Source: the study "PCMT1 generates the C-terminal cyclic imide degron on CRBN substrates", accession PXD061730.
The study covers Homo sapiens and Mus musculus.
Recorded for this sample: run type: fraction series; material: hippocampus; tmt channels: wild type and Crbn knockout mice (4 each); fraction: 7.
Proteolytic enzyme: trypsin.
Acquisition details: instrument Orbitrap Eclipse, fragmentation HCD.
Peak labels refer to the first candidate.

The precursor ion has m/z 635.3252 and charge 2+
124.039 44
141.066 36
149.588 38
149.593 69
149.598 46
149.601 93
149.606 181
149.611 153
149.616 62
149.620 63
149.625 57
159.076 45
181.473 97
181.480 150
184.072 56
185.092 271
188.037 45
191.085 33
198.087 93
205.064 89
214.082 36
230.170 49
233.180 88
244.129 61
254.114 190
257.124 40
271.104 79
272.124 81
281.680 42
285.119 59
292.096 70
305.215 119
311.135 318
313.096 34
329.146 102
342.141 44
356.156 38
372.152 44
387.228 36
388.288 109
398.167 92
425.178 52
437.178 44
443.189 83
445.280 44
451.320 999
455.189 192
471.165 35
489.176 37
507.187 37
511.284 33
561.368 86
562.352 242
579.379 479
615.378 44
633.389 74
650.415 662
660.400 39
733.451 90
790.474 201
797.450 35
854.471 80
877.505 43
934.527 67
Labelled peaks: [(141.066, "int. AS-H2O"), (159.076, "int. AS"), (185.092, "b2"), (205.064, "int. GM[+15.9949]"), (244.129, "a3"), (254.114, "b3-H2O"), (272.124, "b3"), (292.096, "int. SGM[+15.9949]"), (305.215, "whole tag"), (311.135, "b4-H2O"), (329.146, "b4"), (398.167, "b5-H2O"), (451.320, "y1"), (455.189, "b6-H2O"), (561.368, "y2-H2O"), (562.352, "y2-NH3"), (579.379, "y2"), (633.389, "y3-NH3"), (650.415, "y3"), (733.451, "y4-CH4SO"), (790.474, "y5-CH4SO"), (797.450, "y4"), (854.471, "y5"), (877.505, "y6-CH4SO"), (934.527, "y7-CH4SO")]
Candidate sequences:
1) [+42.0106]-AASGSGM[+15.9949]AQK[+304.2071] | 99%
Mods: acetylation on the N-terminus, oxidation on M7 and a TMTpro tag on K10 | Calculated monoisotopic mass: 1268.6355 Da | Precursor error: +0.2 ppm | Share of listed intensity explained: 66% | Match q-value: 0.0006 | Precursor neutral mass: 1268.636 Da | Order not shown by the fragments: A1-A2